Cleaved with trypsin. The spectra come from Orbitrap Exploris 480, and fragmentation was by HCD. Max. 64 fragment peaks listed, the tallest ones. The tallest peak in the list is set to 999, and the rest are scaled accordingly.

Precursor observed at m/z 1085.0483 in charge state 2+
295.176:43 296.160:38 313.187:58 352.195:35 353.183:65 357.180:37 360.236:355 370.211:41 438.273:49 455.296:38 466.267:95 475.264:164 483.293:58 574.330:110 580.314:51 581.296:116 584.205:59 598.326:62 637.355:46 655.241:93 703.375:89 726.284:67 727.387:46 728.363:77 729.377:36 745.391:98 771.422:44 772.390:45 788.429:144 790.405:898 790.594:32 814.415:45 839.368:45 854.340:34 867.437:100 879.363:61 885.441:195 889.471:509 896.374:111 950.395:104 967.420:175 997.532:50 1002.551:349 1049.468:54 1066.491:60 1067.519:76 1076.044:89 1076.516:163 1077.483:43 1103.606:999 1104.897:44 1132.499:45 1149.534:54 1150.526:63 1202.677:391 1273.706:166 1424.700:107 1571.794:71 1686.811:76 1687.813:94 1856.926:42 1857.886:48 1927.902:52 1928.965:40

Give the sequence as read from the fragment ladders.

The precursor, m/z 1085.0483 with charge state 2+, has neutral mass 2168.082 Da.

Start at 19.018 (water plus a proton) and follow the y series from the C-terminus:
y 360.236: +341.218 = an unresolved gap
y 475.264: +115.028 = D
y 574.330: +99.066 = V
y 703.375: +129.045 = E
y 790.405: +87.030 = S
y 889.471: +99.066 = V
y 1002.551: +113.080 = L/I
y 1103.606: +101.055 = T
y 1202.677: +99.071 = V
y 1273.706: +71.029 = A
y 1424.700: +150.994 = C(+47.98)
y 1686.811: +262.111 = a gap that may be D + F (this step gives no order)
y 1856.926: +170.115 = a gap that may be A + V, or G + L/I (this step gives no order)
Delta (MH+ - last y): 312.16 = an unresolved gap

b series, N-terminal end first, starting from the mass of a proton (1.007):
b 313.187: +312.180 = an unresolved gap
b 370.211: +57.024 = G
b 483.293: +113.082 = L/I
b 598.326: +115.033 = D
b 745.391: +147.065 = F
b 896.374: +150.983 = C(+47.98)
b 967.420: +71.046 = A
b 1066.491: +99.071 = V

These steps get as far as [312.180]GLDFC(triox)AVTLVSEVD[341.218], leaving the gaps open. Leu and Ile weigh the same, so both are written L.

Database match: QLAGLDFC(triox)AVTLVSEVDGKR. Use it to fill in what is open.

312.180 = QLA (calculated 312.180)
341.218 = GKR (calculated 341.218)
Its calculated mass is 2168.078 Da, and the precursor gives 2168.082.

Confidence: fairly high
Ions assigned: {"295.176": "b3-18", "296.160": "b3-17", "313.187": "b3", "352.195": "b4-18", "353.183": "b4-17", "357.180": "int AGLD", "360.236": "y3", "370.211": "b4", "455.296": "a5", "466.267": "b5-17", "475.264": "y4", "483.293": "b5", "574.330": "y5", "580.314": "b6-18", "581.296": "b6-17", "598.326": "b6", "637.355": "y12^2", "703.375": "y6", "727.387": "b7-18", "728.363": "b7-17", "745.391": "b7", "772.390": "y7-18", "790.405": "y7", "879.363": "b8-17", "889.471": "y8", "896.374": "b8", "950.395": "b9-17", "967.420": "b9", "1002.551": "y9", "1049.468": "b10-17", "1066.491": "b10", "1076.044": "precursor-18^2", "1076.516": "precursor-17^2", "1103.606": "y10", "1149.534": "b11-18", "1150.526": "b11-17", "1202.677": "y11", "1273.706": "y12", "1424.700": "y13", "1571.794": "y14", "1686.811": "y15", "1687.813": "y15 iso1", "1856.926": "y17"}